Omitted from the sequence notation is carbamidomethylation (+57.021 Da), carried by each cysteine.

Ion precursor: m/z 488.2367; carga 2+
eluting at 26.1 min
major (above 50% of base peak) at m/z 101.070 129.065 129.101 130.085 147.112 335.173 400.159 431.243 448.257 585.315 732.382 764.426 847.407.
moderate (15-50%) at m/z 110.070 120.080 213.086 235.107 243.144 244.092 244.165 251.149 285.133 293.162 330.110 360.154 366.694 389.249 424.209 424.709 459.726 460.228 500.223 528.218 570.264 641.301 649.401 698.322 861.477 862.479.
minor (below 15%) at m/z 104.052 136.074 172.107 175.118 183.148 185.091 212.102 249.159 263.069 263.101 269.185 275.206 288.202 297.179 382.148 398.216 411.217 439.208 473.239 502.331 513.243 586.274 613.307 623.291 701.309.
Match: GADFHLGMK
How sure: firm, 99%
Mass error: -5.7 ppm; Backbone bonds with an ion: 8 of 8; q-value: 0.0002; Source protein: OmpA/MotB domain protein (Fjoh_2321, A5FHI0)
Annotated peaks: {"101.070": "a2", "104.052": "imm(M)", "110.070": "imm(H)", "120.080": "imm(F)", "129.065": "b2", "129.101": "y1-H2O", "130.085": "y1-NH3", "147.112": "y1", "235.107": "int DF-CO", "244.092": "b3", "251.149": "int HL", "263.101": "int DF", "285.133": "int FH", "293.162": "y5^2", "335.173": "y3", "366.694": "y6^2", "398.216": "int FHL", "400.159": "int DFH", "424.209": "y7^2", "424.709": "y7^2 13C", "439.208": "int HLGM", "448.257": "y4", "459.726": "y8^2", "460.228": "y8^2 13C", "500.223": "a5", "513.243": "int DFHL", "528.218": "b5", "585.315": "y5", "613.307": "a6", "623.291": "b6-H2O", "641.301": "b6", "698.322": "b7", "732.382": "y6", "847.407": "y7"}

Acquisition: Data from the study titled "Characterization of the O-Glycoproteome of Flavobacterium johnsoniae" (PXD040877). Sample: Flavobacterium johnsoniae UW101. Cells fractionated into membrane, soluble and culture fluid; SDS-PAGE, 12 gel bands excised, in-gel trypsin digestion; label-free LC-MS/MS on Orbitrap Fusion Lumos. Enzyme used for proteolysis: trypsin. Analysis was carried out on Orbitrap Fusion Lumos.